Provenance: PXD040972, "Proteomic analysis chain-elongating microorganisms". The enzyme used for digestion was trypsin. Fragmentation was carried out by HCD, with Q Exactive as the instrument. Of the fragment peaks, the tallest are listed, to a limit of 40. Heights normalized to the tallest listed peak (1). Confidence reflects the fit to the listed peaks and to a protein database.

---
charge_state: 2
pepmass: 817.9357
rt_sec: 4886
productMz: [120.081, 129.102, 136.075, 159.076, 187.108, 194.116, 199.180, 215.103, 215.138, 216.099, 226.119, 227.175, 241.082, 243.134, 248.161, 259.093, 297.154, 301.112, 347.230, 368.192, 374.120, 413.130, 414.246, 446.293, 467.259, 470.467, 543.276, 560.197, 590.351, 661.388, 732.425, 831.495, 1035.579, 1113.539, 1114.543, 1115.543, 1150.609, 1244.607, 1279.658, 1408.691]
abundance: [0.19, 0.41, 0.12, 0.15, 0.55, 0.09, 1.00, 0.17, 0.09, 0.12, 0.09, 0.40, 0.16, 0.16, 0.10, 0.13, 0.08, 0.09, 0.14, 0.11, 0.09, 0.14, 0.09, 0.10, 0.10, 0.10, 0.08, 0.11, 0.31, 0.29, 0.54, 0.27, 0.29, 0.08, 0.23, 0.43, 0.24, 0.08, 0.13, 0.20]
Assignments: 248.161 -> y2, 347.230 -> y3, 446.293 -> y4, 590.351 -> y6, 661.388 -> y7, 732.425 -> y8, 831.495 -> y9, 1035.579 -> y11, 1150.609 -> y12, 1279.658 -> y13, 1408.691 -> y14, 227.175 -> b2, 129.102 -> y1-H2O, 467.259 -> b4-H2O, 199.180 -> a2, 187.108 -> internal-SV, 215.138 -> internal-IE-CO, 216.099 -> internal-AGS, 241.082 -> internal-EE-H2O, 243.134 -> internal-IE, 259.093 -> internal-EE, 374.120 -> internal-EED, 120.081 -> immonium F
Call: IIEEDGFVAAGSVVTK
Reliability: 99%
Other possibilities: none
Modified residues: none
Monoisotopic mass: 1633.8563 Da
Mass error: +0.3 ppm
Share of listed intensity explained: 73%
Backbone bonds with an ion: 11 of 15
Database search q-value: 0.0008
Neutral mass: 1633.857 Da
Order taken from the database: G6-F7, G11-S12, T15-K16